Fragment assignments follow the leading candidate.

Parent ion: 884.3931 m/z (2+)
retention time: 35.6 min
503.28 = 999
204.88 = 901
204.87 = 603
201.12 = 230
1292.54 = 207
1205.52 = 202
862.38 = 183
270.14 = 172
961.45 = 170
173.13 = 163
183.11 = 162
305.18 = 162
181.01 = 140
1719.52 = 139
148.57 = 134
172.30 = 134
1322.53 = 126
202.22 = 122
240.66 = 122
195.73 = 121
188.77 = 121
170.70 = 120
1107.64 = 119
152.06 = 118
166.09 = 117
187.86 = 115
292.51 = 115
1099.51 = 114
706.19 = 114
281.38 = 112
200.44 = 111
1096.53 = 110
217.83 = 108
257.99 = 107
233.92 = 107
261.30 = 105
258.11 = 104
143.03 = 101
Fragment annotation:
| m/z | ion |
|---|---|
| 305.18 | y3 +GTK |
| 503.28 | y5 +PT |
| 862.38 | y8 +DED |
| 961.45 | y9 +V |
| 1205.52 | y11 +DE |
| 1292.54 | y12 +S |
| 201.12 | b2 +LS |
| 183.11 | b2-H2O |
| 270.14 | b3-H2O |
| 173.13 | a2 |
Top candidate: LSSSTSDEVDEDPTGTK - 90%
Modified residues: none
Mass error: +1.3 ppm
Backbone bonds with an ion: 7 of 16

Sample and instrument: Protein digestion was performed with trypsin. Acquisition instrument: Q Exactive.